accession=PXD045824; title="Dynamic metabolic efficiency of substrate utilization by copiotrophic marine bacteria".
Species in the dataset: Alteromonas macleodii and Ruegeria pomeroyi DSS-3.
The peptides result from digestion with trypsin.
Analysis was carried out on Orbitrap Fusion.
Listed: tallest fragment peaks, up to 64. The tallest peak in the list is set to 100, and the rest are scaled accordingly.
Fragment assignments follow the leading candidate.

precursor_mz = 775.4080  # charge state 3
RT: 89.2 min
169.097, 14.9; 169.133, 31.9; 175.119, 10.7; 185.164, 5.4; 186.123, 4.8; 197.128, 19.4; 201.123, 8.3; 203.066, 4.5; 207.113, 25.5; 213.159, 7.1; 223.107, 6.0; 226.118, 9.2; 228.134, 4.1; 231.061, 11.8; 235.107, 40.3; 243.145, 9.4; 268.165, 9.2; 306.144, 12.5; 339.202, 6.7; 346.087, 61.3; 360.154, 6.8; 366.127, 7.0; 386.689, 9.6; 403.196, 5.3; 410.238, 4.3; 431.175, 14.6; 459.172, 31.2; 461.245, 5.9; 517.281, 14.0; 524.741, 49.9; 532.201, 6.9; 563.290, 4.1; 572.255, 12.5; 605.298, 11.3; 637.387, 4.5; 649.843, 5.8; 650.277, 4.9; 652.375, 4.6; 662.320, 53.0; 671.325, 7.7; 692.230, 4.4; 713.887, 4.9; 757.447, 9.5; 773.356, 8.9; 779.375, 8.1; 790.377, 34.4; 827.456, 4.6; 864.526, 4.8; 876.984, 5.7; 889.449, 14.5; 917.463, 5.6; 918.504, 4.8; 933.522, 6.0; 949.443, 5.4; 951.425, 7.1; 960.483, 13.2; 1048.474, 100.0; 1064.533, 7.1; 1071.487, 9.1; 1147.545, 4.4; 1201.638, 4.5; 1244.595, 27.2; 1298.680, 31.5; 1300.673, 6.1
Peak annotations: 175.119: y1, 203.066: a2, 226.118: int PAG, 231.061: b2, 339.202: int PAGL, 346.087: b3, 386.689: y8-H2O^2, 410.238: int PAGLA, 431.175: a4, 459.172: b4, 461.245: y4, 572.255: b5, 605.298: y6, 649.843: y14^2, 662.320: y7, 671.325: b6, 713.887: y15^2, 773.356: y8-NH3, 790.377: y8, 827.456: y17^2, 876.984: y18^2, 889.449: y9, 933.522: y19^2, 960.483: y10, 1298.680: y14
Ranked matches:
#1 DDDIIVLNKPAGLAVQGGSGQTR	firm
PTMs: none; Formula: C98H166N30O35; Monoisotopic mass: 2323.2132 Da; Error: -4.7 ppm; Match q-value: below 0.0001; From protein: Pseudouridine synthase (rluC, Q5LW27); Location: 97-119; Taxon: Ruegeria pomeroyi; Stretches of unproven order: L7-N8, P10-L13, G18-S19, G20-T22
Likely co-fragmented peptide: AYAPVPGDFDC(cam)PIK (2+), giving 235.107: b2, 306.144: b3, 403.196: b4, 517.281: y4, 779.375: y6, 951.425: y8, 1048.474: y9, 1147.545: y10, 1244.595: y11